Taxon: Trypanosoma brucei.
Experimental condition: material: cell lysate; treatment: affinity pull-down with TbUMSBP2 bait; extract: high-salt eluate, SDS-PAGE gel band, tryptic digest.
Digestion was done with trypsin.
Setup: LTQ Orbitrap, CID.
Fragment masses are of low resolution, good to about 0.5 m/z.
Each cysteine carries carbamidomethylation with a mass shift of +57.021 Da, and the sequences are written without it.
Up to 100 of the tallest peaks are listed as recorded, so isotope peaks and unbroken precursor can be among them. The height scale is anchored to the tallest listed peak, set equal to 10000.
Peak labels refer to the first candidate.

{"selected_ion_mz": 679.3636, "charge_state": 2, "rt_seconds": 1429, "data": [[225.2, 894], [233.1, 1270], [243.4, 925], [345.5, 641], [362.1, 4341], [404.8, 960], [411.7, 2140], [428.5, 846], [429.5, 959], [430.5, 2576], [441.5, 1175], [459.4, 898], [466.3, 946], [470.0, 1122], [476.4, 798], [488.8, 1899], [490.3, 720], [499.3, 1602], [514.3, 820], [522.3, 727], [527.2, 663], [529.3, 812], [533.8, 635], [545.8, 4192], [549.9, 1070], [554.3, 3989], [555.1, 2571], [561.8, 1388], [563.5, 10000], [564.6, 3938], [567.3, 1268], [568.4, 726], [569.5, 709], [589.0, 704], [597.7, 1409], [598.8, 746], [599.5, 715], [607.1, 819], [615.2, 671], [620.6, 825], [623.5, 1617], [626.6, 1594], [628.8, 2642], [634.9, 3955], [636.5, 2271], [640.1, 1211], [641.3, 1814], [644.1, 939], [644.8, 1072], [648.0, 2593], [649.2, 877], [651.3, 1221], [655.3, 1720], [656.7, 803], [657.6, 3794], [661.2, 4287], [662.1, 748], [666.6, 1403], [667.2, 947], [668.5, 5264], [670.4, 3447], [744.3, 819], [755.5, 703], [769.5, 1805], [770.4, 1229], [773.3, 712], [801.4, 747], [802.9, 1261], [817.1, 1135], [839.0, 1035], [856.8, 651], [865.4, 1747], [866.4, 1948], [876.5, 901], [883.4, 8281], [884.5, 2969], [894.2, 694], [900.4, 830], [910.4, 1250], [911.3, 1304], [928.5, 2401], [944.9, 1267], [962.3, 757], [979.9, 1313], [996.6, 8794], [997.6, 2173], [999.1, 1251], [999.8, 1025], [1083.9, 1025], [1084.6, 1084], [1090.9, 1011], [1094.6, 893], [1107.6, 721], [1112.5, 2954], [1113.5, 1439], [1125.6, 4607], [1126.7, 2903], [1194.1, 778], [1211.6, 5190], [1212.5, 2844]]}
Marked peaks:
m/z 567.3: y5
m/z 668.5: y6 +T
m/z 769.5: y7 +T
m/z 883.4: y8 +N
m/z 996.6: y9 +I
m/z 1125.6: y10 +E
m/z 563.5: y10^2+
m/z 233.1: b2 +TM
m/z 362.1: b3 +E
m/z 928.5: b8
m/z 1112.5: b10 +AI
m/z 1211.6: b11 +V
m/z 866.4: y8-NH3
m/z 1107.6: y10-H2O
m/z 773.3: b7-H2O
m/z 910.4: b8-H2O
m/z 1094.6: b10-H2O
m/z 670.4: precursor-H2O^2+
m/z 884.5: y8 isotope
m/z 997.6: y9 isotope
m/z 1113.5: b10 isotope
m/z 1126.7: y10 isotope
m/z 1212.5: b11 isotope
Top candidate: TMEINTTHAIVK
Confidence in the match: confident
Could also be: none
Mods: none
Calculated mass: 1356.7071 Da
Precursor mass error: +4.1 ppm
Matched intensity: 42%
From protein: Heat shock protein 83 (HSP83, P12861)
Location: 608-619
Neutral mass: 1356.713 Da
Order not shown by the fragments: T1-M2, A9-I10